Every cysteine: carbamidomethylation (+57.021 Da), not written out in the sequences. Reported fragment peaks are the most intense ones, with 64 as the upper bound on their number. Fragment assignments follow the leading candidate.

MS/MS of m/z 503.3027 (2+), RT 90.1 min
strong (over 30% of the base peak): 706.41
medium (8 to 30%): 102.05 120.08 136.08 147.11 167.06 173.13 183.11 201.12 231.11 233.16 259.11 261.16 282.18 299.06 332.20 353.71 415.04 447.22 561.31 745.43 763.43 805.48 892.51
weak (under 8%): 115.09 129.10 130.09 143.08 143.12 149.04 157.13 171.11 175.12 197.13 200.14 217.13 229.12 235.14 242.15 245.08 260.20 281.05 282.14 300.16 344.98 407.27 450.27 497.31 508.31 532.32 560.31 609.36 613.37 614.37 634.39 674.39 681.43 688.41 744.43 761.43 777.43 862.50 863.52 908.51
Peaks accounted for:
mz,ion
120.08,imm. F
129.10,y1-H2O
130.09,y1-NH3
147.11,y1
173.13,a2
183.11,b2-H2O
197.13,internal VP
201.12,b2
233.16,internal FL-CO
260.20,y2
261.16,internal FL
282.14,internal PTT-H2O
282.18,b3-H2O
300.16,internal PTT
353.71,y6^2+
407.27,y3
447.22,internal PTTF
508.31,y4
560.31,internal PTTFL
609.36,y5
706.41,y6
805.48,y7
892.51,y8
Ranked matches:
1. LSVPTTFLK 99%
Modified residues: none | Chemical formula: C48H80N10O13 | Bond coverage: 8 of 8 | Stretches of unproven order: none

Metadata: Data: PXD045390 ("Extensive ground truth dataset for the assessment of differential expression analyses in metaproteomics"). Cleavage enzyme: trypsin. Spectra were recorded on Orbitrap Exploris 480 using HCD fragmentation.